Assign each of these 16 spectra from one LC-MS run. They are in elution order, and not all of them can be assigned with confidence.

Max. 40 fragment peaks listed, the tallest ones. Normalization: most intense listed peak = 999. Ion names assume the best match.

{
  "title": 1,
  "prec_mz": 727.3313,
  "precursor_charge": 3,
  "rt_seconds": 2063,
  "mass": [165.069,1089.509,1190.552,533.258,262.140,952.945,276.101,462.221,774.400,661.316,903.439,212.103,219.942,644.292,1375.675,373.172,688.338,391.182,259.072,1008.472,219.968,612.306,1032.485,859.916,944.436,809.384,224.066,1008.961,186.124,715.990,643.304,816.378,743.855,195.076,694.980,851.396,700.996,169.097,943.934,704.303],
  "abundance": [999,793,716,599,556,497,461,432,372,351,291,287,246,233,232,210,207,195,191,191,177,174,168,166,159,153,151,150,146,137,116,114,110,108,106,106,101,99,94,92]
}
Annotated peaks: 262.140 y2; 391.182 y3; 462.221 y4; 533.258 y5; 661.316 y6; 774.400 y7; 903.439 y8; 1032.485 y9; 1089.509 y10; 1190.552 y11; 1375.675 y12; 688.338 y12++; 809.384 y14++; 859.916 y15++; 952.945 y17++; 276.101 b2; 373.172 y3-H2O; 643.304 y6-H2O; 644.292 y6-NH3; 743.855 y13-NH3++; 851.396 y15-NH3++; 943.934 y17-H2O++; 944.436 y17-NH3++; 1008.472 y18-NH3++; 212.103 b2-CH4SO; 259.072 b2-NH3
Candidates:
- M[Oxidation]QGETNQK[Carbamidomethyl]TGEELQAAEDK - 90%

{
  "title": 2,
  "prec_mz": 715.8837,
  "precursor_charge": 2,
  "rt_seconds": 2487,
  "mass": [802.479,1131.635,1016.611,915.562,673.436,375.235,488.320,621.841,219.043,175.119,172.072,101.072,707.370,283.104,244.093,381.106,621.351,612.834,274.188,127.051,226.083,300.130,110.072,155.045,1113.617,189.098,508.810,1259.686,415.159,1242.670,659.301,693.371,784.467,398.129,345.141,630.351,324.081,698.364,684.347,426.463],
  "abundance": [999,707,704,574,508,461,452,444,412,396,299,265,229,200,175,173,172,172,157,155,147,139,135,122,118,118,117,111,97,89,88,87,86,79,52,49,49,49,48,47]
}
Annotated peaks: 175.119 y1; 274.188 y2; 375.235 y3; 488.320 y4; 673.436 y5; 802.479 y6; 915.562 y7; 1016.611 y8; 508.810 y8++; 1131.635 y9; 630.351 y10++; 172.072 b2; 300.130 b3; 415.159 b4; 784.467 y6-H2O; 1242.670 y10-NH3; 621.351 y10-H2O++; 621.841 y10-NH3++; 155.045 b2-NH3; 283.104 b3-NH3; 398.129 b4-NH3; 707.370 prec-NH3++; 244.093 int(QD); 345.141 int(QDT); 101.072 immonium Q
Candidates:
- GNQDTIEK[Carbamidomethyl]LTVR - 75%

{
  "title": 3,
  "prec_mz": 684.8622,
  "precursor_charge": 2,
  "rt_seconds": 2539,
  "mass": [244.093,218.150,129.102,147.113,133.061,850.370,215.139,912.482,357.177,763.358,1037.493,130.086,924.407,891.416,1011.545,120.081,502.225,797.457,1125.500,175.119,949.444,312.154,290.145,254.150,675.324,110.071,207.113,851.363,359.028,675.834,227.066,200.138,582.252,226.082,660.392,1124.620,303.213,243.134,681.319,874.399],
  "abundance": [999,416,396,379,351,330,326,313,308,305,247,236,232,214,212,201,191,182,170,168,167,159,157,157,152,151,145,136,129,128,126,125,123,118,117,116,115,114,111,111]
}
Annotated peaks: 147.113 y1; 218.150 y2; 660.392 y6; 797.457 y7; 912.482 y8; 1011.545 y9; 1124.620 y10; 244.093 b2; 357.177 b3; 924.407 b8; 1037.493 b9; 129.102 y1-H2O; 130.086 y1-NH3; 200.138 y2-H2O; 226.082 b2-H2O; 227.066 b2-NH3; 215.139 int(EI-CO); 243.134 int(EI); 110.071 immonium H
Candidates:
- DQLVDHSEIIAK at M+1 - 99%

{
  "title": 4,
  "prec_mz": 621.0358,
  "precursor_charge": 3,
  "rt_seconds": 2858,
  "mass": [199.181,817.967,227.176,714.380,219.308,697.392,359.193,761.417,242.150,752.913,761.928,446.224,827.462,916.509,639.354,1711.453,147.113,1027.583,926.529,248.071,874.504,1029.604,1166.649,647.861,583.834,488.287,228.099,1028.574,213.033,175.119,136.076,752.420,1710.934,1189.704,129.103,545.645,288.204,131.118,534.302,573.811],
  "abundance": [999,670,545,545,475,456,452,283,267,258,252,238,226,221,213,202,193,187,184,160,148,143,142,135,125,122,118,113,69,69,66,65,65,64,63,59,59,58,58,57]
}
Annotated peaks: 147.113 y1; 359.193 y3; 446.224 y4; 916.509 y8; 1029.604 y9; 1166.649 y10; 583.834 y10++; 647.861 y11++; 697.392 y12++; 761.417 y13++; 817.967 y14++; 545.645 y14+++; 874.504 y15++; 227.176 b2; 129.103 y1-H2O; 639.354 y11-NH3++; 752.420 y13-H2O++; 752.913 y13-NH3++; 199.181 a2; 242.150 int(LQ)
Candidates:
- LLLQVQHISK[Methyl]QISPDK - 85%

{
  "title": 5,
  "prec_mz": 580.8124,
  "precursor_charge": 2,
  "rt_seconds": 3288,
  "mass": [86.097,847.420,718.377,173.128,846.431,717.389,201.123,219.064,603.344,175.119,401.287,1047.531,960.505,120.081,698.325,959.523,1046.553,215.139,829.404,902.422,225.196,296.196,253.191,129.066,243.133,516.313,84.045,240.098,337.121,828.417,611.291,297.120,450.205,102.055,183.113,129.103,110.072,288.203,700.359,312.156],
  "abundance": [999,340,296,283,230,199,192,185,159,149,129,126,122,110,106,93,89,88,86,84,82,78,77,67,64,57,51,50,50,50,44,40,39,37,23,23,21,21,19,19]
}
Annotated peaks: 175.119 y1; 288.203 y2; 401.287 y3; 516.313 y4; 603.344 y5; 718.377 y6; 847.420 y7; 960.505 y8; 1047.531 y9; 201.123 b2; 700.359 y6-H2O; 829.404 y7-H2O; 183.113 b2-H2O; 296.196 b3-H2O; 173.128 a2; 215.139 int(IE-CO); 243.133 int(IE); 84.045 immonium E-H2O; 86.097 immonium L/I; 102.055 immonium E
Candidates:
- LSIEN[Deamidated]SDLLR - 85%
- LSIENSDLLR at M+1 - 5%
The extra dalton could be deamidation or an isotope peak.

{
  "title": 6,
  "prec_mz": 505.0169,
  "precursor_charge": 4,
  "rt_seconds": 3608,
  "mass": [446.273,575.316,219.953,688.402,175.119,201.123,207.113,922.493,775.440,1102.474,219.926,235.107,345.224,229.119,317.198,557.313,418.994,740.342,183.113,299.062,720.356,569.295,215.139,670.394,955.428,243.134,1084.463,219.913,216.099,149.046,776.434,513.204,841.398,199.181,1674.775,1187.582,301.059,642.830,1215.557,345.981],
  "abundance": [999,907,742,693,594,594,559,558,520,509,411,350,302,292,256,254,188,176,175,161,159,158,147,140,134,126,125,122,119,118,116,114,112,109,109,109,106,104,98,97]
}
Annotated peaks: 175.119 y1; 345.224 y3; 446.273 y4; 575.316 y5; 688.402 y6; 1102.474 b9; 1215.557 b10; 557.313 y5-H2O; 670.394 y6-H2O; 513.204 b4-H2O; 740.342 b6-H2O; 955.428 b8-H2O; 1084.463 b9-H2O; 215.139 int(EL-CO); 216.099 int(NT); 243.134 int(EL)
Candidates:
- ETYHLNTNELILETAVR at M+1 - 90%

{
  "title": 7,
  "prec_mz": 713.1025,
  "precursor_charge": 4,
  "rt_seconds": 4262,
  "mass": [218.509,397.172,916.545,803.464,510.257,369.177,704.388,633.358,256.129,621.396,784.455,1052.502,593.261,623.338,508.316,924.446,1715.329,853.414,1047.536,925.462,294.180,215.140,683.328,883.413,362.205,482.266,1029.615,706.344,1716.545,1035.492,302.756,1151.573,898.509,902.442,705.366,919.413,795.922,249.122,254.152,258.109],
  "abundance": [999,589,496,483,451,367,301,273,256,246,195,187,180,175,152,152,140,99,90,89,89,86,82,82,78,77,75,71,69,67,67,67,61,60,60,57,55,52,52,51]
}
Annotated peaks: 294.180 y2; 508.316 y4; 621.396 y5; 784.455 y6; 898.509 y7; 683.328 b13++; 883.413 b17++; 369.177 b4-NH3
Candidates:
- GQLSDALTHYHAAVEGDANNYLTLFK at M+1 - 75%
- GQLSDALTHYHAAVEGDAN[Deamidated]NYLTLFK - 10%
The extra dalton could be deamidation or an isotope peak.

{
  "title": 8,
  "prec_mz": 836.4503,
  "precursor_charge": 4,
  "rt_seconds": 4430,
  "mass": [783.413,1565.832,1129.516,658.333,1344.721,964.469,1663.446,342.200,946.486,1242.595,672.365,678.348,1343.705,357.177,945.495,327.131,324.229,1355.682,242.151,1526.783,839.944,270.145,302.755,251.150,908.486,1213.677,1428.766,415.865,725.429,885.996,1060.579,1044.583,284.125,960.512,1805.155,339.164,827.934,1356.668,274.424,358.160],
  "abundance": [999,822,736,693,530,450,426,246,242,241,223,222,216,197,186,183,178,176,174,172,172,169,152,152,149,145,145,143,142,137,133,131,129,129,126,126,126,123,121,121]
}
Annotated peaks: 658.333 y5; 1129.516 y9; 1242.595 y10; 1355.682 y11; 678.348 y11++; 1565.832 y13; 783.413 y13++; 839.944 y14++; 908.486 y15++; 270.145 b3-H2O; 357.177 b4-H2O; 242.151 int(IQ); 251.150 int(HI); 324.229 int(LPI)
Candidates:
- VSTSIQGEHITLFLHLPILLGYNHPNNWK at M+1 - 85%

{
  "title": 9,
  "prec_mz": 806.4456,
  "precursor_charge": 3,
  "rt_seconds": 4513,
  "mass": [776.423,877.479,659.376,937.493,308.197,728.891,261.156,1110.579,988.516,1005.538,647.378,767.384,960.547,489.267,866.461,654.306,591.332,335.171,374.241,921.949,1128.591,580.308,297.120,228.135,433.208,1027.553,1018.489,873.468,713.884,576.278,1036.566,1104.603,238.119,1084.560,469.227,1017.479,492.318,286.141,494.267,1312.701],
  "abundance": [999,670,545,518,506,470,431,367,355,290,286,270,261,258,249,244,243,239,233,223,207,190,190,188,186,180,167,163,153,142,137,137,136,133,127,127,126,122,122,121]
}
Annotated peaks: 261.156 y2; 374.241 y3; 489.267 y4; 659.376 y6; 877.479 y8; 1005.538 y9; 1104.603 y10; 728.891 y14++; 492.318 b5; 960.547 b9; 1312.701 b13; 988.516 y9-NH3; 494.267 y9-H2O++; 286.141 int(GLD); 308.197 int(LPP); 433.208 int(FGLD); 469.227 int(PLEE); 580.308 int(PPGTVQ); 647.378 int(PPLPLE)
Candidates:
- ALPPLPLEEPPGTVQAFGLDINK at M+1 - 90%

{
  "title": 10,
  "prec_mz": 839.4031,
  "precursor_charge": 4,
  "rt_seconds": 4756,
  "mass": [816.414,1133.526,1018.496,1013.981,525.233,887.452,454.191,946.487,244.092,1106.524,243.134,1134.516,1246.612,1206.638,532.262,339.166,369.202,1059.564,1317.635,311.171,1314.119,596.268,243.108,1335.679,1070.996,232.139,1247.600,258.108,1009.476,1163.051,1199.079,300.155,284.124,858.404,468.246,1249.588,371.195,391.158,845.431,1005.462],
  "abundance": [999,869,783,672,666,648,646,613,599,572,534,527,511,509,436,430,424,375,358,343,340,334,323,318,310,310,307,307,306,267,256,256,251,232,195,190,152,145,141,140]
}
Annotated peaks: 232.139 y2; 369.202 y3; 532.262 y4; 816.414 y7; 887.452 y8; 1018.496 y9; 1133.526 y10; 1246.612 y11; 1317.635 y12; 858.404 y15++; 1013.981 y18++; 1199.079 y22++; 1249.588 y23++; 1314.119 y24++; 244.092 b2; 1005.462 y18-NH3++; 339.166 b3-H2O; 454.191 b4-H2O; 525.233 b5-H2O; 596.268 b6-H2O; 243.108 int(AGN); 243.134 int(IE); 258.108 int(DAA); 284.124 int(AN[Deamidated]P); 300.155 int(LDA); 371.195 int(LDAA)
Candidates:
- ENLDAAIETALAN[Deamidated]PVDHNFAIDMAGNLYHGR at M+1 - 50%
- ENLDAAIETALANPVDHNFAIDMAGNLYHGR at M+2 - 40%
The extra dalton could be deamidation or an isotope peak.

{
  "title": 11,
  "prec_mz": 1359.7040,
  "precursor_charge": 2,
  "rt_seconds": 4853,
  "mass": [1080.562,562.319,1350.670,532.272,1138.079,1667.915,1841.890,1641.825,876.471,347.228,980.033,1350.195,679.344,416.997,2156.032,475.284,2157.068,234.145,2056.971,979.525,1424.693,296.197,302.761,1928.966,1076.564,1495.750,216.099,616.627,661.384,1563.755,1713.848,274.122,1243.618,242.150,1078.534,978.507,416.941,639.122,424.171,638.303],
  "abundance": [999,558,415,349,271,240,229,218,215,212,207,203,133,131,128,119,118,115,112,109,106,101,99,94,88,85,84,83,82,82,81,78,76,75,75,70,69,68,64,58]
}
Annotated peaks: 234.145 y2; 347.228 y3; 475.284 y4; 562.319 y5; 661.384 y6; 876.471 y8; 1076.564 y10; 979.525 y17++; 1080.562 y19++; 1138.079 y20++; 1641.825 b14; 1841.890 b16; 1928.966 b17; 2056.971 b18; 2156.032 b19; 1078.534 b19++; 1713.848 y15-H2O; 296.197 b3-H2O; 1495.750 b13-NH3; 1350.195 prec-H2O++; 1350.670 prec-NH3++; 216.099 int(SQ); 242.150 int(QL); 980.033 y17++ isotope
Candidates:
- LSIEN[Deamidated]SDLLRQLEEAESQVSQLSK at M+1 - 85%

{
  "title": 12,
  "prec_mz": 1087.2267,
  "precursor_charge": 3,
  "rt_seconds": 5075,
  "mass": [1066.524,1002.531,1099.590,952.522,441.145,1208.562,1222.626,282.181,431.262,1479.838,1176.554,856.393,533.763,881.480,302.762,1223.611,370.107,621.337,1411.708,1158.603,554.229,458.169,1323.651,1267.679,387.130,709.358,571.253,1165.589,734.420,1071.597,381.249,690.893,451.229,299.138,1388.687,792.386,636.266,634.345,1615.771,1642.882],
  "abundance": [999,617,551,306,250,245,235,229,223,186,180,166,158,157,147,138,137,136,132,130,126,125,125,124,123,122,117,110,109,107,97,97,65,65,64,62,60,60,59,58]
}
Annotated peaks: 431.262 y4; 709.358 y6; 856.393 y7; 1066.524 y9; 533.763 y9++; 1165.589 y10; 1222.626 y11; 1323.651 y12; 1615.771 y14; 451.229 b4; 621.337 b6; 734.420 b7; 881.480 b8; 952.522 b9; 1099.590 b10; 1267.679 b12; 634.345 b12++; 690.893 b13++; 1479.838 b14; 1642.882 b15; 792.386 y7-CH4SO; 1002.531 y9-CH4SO; 1071.597 a10; 282.181 int(PAL); 381.249 int(PALV); 636.266 int(PIM[Oxidation]YD)
Candidates:
- LAHEIGIFAFPALVYYETGVPIM[Oxidation]YDGNLK at M+2 - 99%

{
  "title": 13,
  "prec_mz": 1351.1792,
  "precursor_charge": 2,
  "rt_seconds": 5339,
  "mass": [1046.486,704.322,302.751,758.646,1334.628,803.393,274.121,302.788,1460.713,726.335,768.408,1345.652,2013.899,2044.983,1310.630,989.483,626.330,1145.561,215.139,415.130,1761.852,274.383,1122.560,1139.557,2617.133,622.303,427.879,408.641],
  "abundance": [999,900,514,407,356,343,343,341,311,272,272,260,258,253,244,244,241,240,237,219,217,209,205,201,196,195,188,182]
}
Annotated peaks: 704.322 y6; 803.393 y7; 989.483 y8; 1046.486 y9; 1145.561 y10; 1345.652 y12; 1460.713 y13; 215.139 b2
Candidates:
- TLVQSQGVQDALDSLVGWVNQAEDK at M+1 - 80%
- TLVQSQGVQ[Deamidated]DALDSLVGWVNQAEDK - 10%
The extra dalton could be deamidation or an isotope peak.

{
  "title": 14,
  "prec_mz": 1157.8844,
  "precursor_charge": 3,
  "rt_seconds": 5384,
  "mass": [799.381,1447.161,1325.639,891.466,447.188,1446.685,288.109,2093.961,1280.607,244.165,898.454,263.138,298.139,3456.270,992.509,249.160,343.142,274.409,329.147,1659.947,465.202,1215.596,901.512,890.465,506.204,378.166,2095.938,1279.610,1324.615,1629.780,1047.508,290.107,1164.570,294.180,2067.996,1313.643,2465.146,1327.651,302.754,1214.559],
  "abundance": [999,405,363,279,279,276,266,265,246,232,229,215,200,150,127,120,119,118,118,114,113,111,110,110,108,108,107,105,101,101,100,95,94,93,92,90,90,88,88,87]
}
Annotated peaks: 294.180 y2; 799.381 y6; 898.454 y7; 1214.559 y19++; 1324.615 y21++; 1446.685 y23++; 263.138 b2; 378.166 b3; 465.202 b4; 447.188 b4-H2O; 343.142 int(PNM); 506.204 int(PNMY)
Candidates:
- YVDSLPFGYPFDRAIDEYEFFVPNMYFK at M+2 - 90%

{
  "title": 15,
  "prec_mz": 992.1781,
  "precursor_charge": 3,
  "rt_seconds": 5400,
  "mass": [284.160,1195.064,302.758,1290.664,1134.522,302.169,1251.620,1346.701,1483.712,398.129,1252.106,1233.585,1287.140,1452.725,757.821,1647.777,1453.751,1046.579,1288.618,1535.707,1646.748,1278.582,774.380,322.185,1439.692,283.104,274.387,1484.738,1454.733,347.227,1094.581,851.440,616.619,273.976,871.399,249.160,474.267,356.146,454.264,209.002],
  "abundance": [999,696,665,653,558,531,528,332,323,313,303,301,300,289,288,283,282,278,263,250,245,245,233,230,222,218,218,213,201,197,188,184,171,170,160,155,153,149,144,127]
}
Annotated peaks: 474.267 y4; 774.380 y7; 1134.522 y10; 1233.585 y11; 1483.712 y13; 1195.064 y21++; 1251.620 y22++; 1287.140 y23++; 302.169 b3; 284.160 b3-H2O; 454.264 b5-H2O
Candidates:
- STLVALSDDLAQLYHLVC[Carbamidomethyl]TVNGETPTR at M+1 - 90%

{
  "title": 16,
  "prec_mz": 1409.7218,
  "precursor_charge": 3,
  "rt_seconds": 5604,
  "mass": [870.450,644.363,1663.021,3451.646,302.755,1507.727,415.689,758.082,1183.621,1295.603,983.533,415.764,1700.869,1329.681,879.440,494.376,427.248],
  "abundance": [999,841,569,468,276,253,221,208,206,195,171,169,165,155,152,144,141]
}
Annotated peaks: 644.363 y6; 870.450 y8; 983.533 y9; 1329.681 y12; 879.440 b7; 1295.603 b12; 1507.727 b14
Candidates:
- HEWVEVVSGSNAIVGISSYAQEALGDVVFAQLPEPGTELK at M+1 - 55%
- HEWVEVVSGSNAIVGISSYAQEALGDVVFAQ[Deamidated]LPEPGTELK - 5%
The extra dalton could be deamidation or an isotope peak.

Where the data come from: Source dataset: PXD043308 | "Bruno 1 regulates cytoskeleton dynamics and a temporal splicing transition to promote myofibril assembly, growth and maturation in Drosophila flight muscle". The sample was obtained from Drosophila melanogaster. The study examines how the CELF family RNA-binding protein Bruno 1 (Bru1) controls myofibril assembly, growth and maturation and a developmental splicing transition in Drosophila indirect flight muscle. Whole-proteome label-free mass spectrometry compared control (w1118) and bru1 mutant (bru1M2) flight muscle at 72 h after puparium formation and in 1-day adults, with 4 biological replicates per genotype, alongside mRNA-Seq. Experimental condition: material: flight muscle. Peptides were produced with trypsin as the protease. Instrument used: Q Exactive HF. Fragmentation used: HCD.